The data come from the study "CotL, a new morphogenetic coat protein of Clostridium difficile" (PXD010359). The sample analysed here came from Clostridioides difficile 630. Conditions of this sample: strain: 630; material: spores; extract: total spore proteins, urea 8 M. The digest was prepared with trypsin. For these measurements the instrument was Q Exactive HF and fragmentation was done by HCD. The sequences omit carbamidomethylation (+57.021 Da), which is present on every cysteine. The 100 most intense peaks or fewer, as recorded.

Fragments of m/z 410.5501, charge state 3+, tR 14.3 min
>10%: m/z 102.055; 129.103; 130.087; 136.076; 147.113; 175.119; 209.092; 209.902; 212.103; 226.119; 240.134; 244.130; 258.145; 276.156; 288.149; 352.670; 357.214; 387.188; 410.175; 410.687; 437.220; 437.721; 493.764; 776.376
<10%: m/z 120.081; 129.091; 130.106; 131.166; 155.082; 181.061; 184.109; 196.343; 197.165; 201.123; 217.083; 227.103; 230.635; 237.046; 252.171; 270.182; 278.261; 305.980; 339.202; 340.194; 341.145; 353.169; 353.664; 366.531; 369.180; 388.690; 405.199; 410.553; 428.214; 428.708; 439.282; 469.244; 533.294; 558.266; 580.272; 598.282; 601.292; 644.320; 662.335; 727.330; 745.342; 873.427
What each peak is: 102.055 [imm. E], 129.103 [y1-H2O], 130.087 [y1-NH3], 130.106 [y1-H2O isotope], 147.113 [y1], 184.109 [internal PN-CO], 212.103 [internal PN], 226.119 [b2-H2O], 227.103 [b2-NH3], 244.130 [b2], 258.145 [y2-H2O], 276.156 [y2], 339.202 [b3-H2O], 341.145 [internal PNE], 357.214 [b3], 387.188 [y3-H2O], 388.690 [y6(2+)], 405.199 [y3], 410.553 [p(3+)], 428.214 [y7-H2O(2+)], 428.708 [y7-NH3(2+)], 437.220 [y7(2+)], 437.721 [y7(2+) isotope], 469.244 [internal PNEK], 493.764 [y8(2+)], 533.294 [y4], 598.282 [internal PNEKE], 644.320 [y5-H2O], 662.335 [y5], 727.330 [internal PNEKEE], 776.376 [y6], 873.427 [y7]
Match: DKLPNEKEEK (99%)
Modified residues: none; Calculated monoisotopic mass: 1228.6299 Da; Explained intensity: 66%; Bond coverage: 8 of 9; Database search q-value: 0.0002; From protein: CRISPR-associated protein, CXXC-CXXC (CD630_29810, Q184H0); Protein's organism: Clostridioides difficile